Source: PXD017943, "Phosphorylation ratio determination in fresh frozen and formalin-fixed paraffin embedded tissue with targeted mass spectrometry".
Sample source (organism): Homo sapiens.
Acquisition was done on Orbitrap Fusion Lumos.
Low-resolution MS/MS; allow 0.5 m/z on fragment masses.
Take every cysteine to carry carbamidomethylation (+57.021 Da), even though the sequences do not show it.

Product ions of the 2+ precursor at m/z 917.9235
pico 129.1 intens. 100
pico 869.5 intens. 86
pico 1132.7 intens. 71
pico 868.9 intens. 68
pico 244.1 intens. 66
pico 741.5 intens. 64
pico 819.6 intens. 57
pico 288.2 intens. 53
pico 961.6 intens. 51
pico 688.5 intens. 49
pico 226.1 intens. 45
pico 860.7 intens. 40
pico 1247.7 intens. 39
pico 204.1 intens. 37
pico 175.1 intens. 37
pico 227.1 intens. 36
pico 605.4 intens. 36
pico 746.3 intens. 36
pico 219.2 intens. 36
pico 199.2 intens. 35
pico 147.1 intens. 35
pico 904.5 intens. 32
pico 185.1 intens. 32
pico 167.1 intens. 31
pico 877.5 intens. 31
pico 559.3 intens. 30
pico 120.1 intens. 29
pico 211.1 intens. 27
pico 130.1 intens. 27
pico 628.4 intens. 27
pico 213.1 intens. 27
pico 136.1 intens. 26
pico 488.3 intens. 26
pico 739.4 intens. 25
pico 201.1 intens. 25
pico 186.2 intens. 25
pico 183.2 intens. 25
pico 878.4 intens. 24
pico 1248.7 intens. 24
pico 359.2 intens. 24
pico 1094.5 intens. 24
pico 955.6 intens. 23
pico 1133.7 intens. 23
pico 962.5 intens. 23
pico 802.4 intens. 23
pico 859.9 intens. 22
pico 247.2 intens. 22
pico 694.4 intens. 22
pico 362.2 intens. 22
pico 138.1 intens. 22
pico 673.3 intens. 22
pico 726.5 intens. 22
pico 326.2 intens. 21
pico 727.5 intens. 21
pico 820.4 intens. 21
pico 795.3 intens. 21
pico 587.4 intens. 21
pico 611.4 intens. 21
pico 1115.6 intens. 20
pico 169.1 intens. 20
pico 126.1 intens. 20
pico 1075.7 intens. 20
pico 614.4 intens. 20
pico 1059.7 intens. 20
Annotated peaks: 120.1 is immonium F, 136.1 is immonium Y, 175.1 is y_1, 219.2 is a_2, 247.2 is b_2, 288.2 is y_2, 362.2 is b_3, 488.3 is y_4, 559.3 is y_5, 587.4 is b_5-H2O or y_10++, 605.4 is b_5, 628.4 is y_6-H3PO4, 673.3 is y_12++, 688.5 is y_13-H3PO4++, 726.5 is y_6, 741.5 is y_7-H3PO4, 819.6 is y_15-H3PO4++, 868.9 is parent-H3PO4++, 904.5 is y_8-H3PO4, 961.6 is y_9-H3PO4, 962.5 is y_9-H3PO4 isotope, 1059.7 is y_9, 1075.7 is y_10-H3PO4, 1132.7 is y_11-H3PO4, 1133.7 is y_11-H3PO4 isotope, 1247.7 is y_12-H3PO4, 1248.7 is y_12-H3PO4 isotope
Rank 1: VFDKDGNGYIS[Phospho]AAELR
Estimated confidence: high, 99%
Molecular formula: C77H120N21O29P
Mass error: +1.4 ppm
Share of listed intensity explained: 45%
Observed mass: 1833.832 Da
Stretches of unproven order: V1-F2, G6-N7, G8-I10, A13-E14